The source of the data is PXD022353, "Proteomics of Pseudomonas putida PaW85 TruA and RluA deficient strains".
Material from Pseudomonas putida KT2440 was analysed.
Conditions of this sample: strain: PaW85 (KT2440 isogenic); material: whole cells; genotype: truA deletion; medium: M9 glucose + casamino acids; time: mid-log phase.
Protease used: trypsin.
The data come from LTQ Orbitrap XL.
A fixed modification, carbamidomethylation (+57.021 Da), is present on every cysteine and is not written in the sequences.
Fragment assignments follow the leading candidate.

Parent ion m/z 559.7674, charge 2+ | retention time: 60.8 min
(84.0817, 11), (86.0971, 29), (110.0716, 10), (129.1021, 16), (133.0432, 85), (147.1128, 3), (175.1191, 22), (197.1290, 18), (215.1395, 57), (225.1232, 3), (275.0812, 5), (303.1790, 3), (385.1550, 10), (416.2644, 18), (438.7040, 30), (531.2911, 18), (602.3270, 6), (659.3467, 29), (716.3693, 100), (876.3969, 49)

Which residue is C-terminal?
R, that is, arginine.

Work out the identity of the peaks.
175.1191 (y1); 303.1790 (y2); 416.2644 (y3); 531.2911 (y4); 602.3270 (y5); 659.3467 (y6); 716.3693 (y7); 876.3969 (y8); 438.7040 (y8 2+); 225.1232 (b2-H2O); 385.1550 (b3-H2O); 215.1395 (a2); 275.0812 (internal CGG); 86.0971 (immonium L/I); 133.0432 (immonium C(cam))

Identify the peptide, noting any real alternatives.
ELCGGADLQR
Confidence: 95%

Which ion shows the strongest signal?
The signal at m/z 716.3693 is annotated y7: the last 7 residues (GGADLQR), charge 1+.

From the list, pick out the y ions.
y1, y2, y3, y4, y5, y6, y7 and y8.

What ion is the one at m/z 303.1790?
m/z 303.1790 is labelled y2, which refers to the last 2 residues (QR), charge 1+.

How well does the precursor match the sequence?
From the calculated m/z, 559.7666, an error of +1.5 ppm follows.